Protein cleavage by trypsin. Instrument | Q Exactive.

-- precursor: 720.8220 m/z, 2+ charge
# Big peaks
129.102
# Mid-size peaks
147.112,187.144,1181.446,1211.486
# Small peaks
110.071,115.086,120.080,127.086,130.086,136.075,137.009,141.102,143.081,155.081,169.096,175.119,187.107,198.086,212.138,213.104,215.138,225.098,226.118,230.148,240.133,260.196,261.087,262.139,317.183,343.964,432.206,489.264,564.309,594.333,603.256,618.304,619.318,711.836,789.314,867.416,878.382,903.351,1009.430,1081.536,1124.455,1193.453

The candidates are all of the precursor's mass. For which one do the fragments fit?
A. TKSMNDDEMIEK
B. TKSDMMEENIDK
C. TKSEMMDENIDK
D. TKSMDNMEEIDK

B fits best.

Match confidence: confident
Fragment assignments:
  129.102 y1-H2O
  130.086 y1-NH3
  147.112 y1
  212.138 b2-H2O
  230.148 b2
  262.139 y2
  317.183 b3
  432.206 b4
  489.264 y4
  618.304 y5
  878.382 y7
  1009.430 y8
  1124.455 y9
  1211.486 y10